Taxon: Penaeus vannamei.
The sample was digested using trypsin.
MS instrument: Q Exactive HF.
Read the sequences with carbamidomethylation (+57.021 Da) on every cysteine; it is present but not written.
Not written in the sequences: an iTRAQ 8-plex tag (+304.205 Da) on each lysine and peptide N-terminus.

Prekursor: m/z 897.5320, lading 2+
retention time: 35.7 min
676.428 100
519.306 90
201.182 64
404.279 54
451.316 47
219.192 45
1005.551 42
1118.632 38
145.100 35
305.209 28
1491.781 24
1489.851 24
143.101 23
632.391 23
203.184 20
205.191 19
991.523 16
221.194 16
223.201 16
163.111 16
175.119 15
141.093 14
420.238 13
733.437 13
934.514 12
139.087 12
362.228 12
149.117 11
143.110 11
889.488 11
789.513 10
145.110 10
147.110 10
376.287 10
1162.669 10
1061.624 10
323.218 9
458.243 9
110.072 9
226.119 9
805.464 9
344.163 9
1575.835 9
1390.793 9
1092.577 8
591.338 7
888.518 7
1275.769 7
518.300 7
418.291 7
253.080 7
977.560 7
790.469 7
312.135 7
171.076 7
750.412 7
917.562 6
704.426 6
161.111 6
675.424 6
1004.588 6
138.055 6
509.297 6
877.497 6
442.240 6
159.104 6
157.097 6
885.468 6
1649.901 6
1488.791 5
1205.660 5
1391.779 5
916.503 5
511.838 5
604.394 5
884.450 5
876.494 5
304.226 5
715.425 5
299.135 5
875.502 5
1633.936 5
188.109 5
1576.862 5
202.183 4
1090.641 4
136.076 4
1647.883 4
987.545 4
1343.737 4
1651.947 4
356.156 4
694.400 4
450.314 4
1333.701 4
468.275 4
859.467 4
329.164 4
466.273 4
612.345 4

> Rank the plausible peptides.
VDITGSGALPQK [confident, 99%]

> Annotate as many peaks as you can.
451.316 (y1), 676.428 (y3), 789.513 (y4), 917.562 (y6), 1004.588 (y7), 1061.624 (y8), 1162.669 (y9), 1275.769 (y10), 1390.793 (y11), 404.279 (b1), 519.306 (b2), 632.391 (b3), 733.437 (b4), 790.469 (b5), 877.497 (b6), 934.514 (b7), 1005.551 (b8), 1118.632 (b9), 1343.737 (b11), 715.425 (b4-H2O), 859.467 (b6-H2O), 916.503 (b7-H2O), 987.545 (b8-H2O), 376.287 (a1), 604.394 (a3), 977.560 (a8), 1090.641 (a9), 888.518 (precursor-H2O²⁺), 226.119 (internal PQ)

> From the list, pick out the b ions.
b1, b2, b3, b4, b5, b6, b7, b8, b9 and b11.